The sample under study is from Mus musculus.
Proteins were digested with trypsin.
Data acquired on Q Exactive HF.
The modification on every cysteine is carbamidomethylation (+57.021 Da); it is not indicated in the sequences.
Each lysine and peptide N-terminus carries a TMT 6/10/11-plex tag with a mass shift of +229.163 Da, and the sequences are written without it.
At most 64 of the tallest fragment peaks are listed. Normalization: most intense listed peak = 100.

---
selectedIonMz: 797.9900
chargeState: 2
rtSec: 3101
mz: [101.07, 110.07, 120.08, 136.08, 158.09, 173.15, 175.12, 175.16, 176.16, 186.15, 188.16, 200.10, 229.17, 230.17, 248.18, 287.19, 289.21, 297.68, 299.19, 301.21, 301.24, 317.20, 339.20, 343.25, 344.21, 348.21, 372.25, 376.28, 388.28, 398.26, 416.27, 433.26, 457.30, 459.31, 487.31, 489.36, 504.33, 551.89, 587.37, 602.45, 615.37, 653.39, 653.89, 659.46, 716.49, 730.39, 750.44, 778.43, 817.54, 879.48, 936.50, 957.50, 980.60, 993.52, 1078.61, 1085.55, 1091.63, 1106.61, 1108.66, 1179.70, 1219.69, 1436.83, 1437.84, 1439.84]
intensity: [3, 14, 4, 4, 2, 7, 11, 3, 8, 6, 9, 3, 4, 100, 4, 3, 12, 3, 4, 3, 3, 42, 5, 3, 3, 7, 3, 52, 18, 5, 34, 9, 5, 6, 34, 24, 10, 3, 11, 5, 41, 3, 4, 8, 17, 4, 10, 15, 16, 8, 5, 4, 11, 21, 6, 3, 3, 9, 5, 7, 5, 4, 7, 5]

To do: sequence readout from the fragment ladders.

Precursor at m/z 797.9900 and 2+, hence neutral mass 1593.965 Da.

Stepping through the y ions from the C-terminus, beginning from water plus a proton (19.018):
y1 376.28: +357.26 = K(+229.16)
y2 489.36: +113.08 = L/I
y3 602.45: +113.09 = L/I
y4 659.46: +57.01 = G
y5 716.49: +57.03 = G
y6 817.54: +101.05 = T
y7 980.60: +163.06 = Y
y8 1108.66: +128.06 = Q
y9 1179.70: +71.04 = A
Remainder from the last y ion to MH+: 415.27 = maybe S + V, after taking off the terminal +229.16; order not shown

b ions in order from the N-terminus, measured from a proton (1.007):
b1 317.20: +316.19 = S with the terminal +229.16
b2 416.27: +99.07 = V
b3 487.31: +71.04 = A
b4 615.37: +128.06 = Q
b5 778.43: +163.06 = Y
b6 879.48: +101.05 = T
b7 936.50: +57.02 = G
b8 993.52: +57.02 = G
b9 1106.61: +113.09 = L/I
b10 1219.69: +113.08 = L/I
Interval from the last b ion to the full peptide (MH+ less H2O): 357.27 = K(+229.16)

Spectrum assigned to SVAQYTGGIIK (calc. 1593.950 Da). Caveat: nothing in these steps tells L from I.

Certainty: 90%
Fragment annotation:
ion	m/z
immonium Q	101.07
immonium Y	136.08
internal AQ	200.10
cleaved tag	230.17
a1	289.21
b1	317.20
y1	376.28
a2	388.28
b2-H2O	398.26
b2	416.27
a3	459.31
b3	487.31
y2	489.36
a4	587.37
y3	602.45
b4	615.37
y4	659.46
y5	716.49
a5	750.44
b5	778.43
y6	817.54
b6	879.48
b7	936.50
y7	980.60
b8	993.52
a9	1078.61
y8-NH3	1091.63
b9	1106.61
y8	1108.66
y9	1179.70
b10	1219.69